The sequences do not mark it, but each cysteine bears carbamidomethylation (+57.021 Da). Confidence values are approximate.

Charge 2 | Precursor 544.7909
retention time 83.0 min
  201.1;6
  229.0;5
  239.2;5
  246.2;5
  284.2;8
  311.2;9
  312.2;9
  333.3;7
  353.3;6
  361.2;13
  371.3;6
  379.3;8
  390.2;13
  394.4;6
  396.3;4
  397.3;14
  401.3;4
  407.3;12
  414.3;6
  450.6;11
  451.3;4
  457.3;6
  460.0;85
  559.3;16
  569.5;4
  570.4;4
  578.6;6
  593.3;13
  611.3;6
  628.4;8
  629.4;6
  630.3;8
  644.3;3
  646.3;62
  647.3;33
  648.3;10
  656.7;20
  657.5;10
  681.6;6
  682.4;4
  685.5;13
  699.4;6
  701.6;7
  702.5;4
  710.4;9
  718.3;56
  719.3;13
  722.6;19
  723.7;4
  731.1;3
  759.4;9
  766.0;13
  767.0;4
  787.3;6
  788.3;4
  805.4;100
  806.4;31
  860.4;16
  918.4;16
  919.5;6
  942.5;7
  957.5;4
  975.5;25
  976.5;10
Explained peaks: {"y7": 805.4, "y8²⁺": 460.0, "y6": 718.3, "y5": 647.3, "y7 13C": 806.4, "y9": 975.5, "y8": 918.4, "y6 13C": 719.3, "y3": 390.2, "y9 13C": 976.5, "y5 13C": 648.3, "y5-NH3": 630.3, "b3": 284.2, "y2": 333.3, "b9": 942.5, "b4": 371.3, "y7-H2O": 787.3, "b4-H2O": 353.3, "b7": 699.4, "y8 13C": 919.5, "y9-H2O": 957.5}
Best candidate: LGLSAQEGWK
Certainty: firm
Monoisotopic mass: 1087.5662 Da
Explained intensity: 53%
Bond coverage: 8 of 9
Neutral mass: 1087.567 Da

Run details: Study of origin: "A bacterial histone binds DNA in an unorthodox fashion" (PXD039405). The proteins underwent trypsin digestion. Note that fragmentation was by CID. The fragment scans are low resolution (about ±0.5 m/z).